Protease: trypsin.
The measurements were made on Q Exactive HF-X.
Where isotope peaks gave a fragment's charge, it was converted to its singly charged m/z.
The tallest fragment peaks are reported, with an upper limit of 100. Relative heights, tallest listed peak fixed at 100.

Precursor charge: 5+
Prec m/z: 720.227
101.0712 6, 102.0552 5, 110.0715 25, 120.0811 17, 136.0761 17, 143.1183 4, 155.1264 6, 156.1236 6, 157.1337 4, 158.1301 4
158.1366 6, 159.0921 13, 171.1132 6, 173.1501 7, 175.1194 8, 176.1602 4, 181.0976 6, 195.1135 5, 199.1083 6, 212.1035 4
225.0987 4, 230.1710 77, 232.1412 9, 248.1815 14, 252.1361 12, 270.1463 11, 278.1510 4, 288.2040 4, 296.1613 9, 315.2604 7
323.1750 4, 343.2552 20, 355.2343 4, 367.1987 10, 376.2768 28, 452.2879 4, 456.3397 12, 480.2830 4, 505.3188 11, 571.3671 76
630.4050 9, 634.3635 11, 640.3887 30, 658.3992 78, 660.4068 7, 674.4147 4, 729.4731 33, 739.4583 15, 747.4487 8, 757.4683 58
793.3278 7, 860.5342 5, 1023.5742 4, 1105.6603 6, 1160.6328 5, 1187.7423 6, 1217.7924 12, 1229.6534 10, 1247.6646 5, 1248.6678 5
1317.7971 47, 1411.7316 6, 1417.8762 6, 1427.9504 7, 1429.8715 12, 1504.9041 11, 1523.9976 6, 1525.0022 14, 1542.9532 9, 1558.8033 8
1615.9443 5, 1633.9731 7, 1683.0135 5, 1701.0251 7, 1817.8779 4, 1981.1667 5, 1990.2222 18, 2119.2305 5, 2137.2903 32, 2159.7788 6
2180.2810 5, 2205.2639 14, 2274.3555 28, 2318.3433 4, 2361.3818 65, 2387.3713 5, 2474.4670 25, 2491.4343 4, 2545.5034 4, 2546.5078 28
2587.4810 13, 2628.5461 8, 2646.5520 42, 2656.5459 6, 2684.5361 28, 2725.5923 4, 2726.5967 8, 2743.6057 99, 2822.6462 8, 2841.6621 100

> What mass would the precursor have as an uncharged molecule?
3596.099 Da, i.e. (m/z − 1.00728) × 5.

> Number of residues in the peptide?
Residues: 24.

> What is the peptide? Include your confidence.
(tmt)-LLDSVPPTAISHFK(tmt)QSAEK(tmt)LIEEK(tmt) (prob. 99%)

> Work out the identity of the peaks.
2743.61 (y18), 658.40 (b4), 230.17 (whole tag), 571.37 (b3), 2361.38 (y14), 757.47 (b5), 2646.55 (y17), 729.47 (a5), 2137.29 (y12), 640.39 (b4-H2O), 2274.36 (y13), 376.28 (y1), 2474.47 (y15), 110.07 (H immonium), 343.26 (b1), 1990.22 (y11), 120.08 (F immonium), 739.46 (b5-H2O), 1217.79 (y6), 252.14 (internal PTA-H2O), 456.34 (b2), 1504.90 (y9), 505.32 (y2), 270.15 (internal PTA), 634.36 (y3), 367.20 (internal PPTA), 630.41 (a4), 296.16 (internal PPT), 2726.60 (y18-NH3), 747.45 (y4), 2822.65 (y19-H2O), 2628.55 (y17-H2O), 315.26 (a1), 181.10 (internal PT-H2O), 171.11 (internal PT-CO), 199.11 (internal PT), 101.07 (Q immonium), 1417.88 (y8), 1615.94 (y10-NH3), 195.11 (internal PP), 102.06 (E immonium), 860.53 (y5), 2725.59 (y18-H2O), 2545.50 (y16), 278.15 (internal PPT-H2O), 225.10 (internal SH), 480.28 (internal PPTAI)

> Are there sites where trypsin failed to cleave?
The enzyme failed to cut after K14 and K19, giving a count of 2.

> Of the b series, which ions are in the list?
b1, b2, b3, b4 and b5.

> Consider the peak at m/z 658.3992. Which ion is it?
The ion observed at m/z 658.3992 is b4. It represents the first 4 residues (LLDS), charge 1+.

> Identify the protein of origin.
Nucleolar RNA helicase 2 (DDX21, Q9NR30), residues 582 to 605.